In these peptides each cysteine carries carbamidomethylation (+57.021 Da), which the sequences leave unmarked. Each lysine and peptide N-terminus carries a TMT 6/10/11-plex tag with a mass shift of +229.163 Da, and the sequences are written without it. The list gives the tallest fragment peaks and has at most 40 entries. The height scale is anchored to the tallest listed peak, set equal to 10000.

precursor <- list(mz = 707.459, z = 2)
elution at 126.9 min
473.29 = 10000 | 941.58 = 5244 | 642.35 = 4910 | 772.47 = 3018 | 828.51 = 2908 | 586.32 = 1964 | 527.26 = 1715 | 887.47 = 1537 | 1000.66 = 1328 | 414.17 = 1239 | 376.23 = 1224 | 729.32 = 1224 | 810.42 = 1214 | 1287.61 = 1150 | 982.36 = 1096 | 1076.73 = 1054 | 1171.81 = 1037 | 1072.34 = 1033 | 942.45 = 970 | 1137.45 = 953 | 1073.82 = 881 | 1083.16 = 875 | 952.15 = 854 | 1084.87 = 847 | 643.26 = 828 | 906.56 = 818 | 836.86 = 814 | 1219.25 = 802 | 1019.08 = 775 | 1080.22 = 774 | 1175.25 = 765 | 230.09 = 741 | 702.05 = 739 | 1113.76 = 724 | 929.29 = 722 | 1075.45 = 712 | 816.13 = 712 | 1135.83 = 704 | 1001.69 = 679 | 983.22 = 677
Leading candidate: ALIDSVIPK (0.99)
Formula: C60[13C]8H118N12[15N]2O17 | Bond coverage: 8 of 8 | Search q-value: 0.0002 | Measured neutral mass: 1412.903 Da
Fragment ions: 376.23 is y1 | 414.17 is b2 | 473.29 is y2 | 527.26 is b3 | 586.32 is y3 | 642.35 is b4 | 643.26 is b4 iso1 | 729.32 is b5 | 772.47 is y5 | 810.42 is b6-H2O | 828.51 is b6 | 887.47 is y6 | 941.58 is b7 | 942.45 is b7 iso1 | 1000.66 is y7 | 1001.69 is y7 iso1 | 1113.76 is y8

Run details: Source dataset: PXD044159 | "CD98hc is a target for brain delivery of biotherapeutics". The sample was prepared from Homo sapiens. Peptides were generated by digestion with trypsin. Tandem mass spectra were obtained on Orbitrap Fusion by means of CID fragmentation. Fragment masses are of low resolution, good to about 0.5 m/z.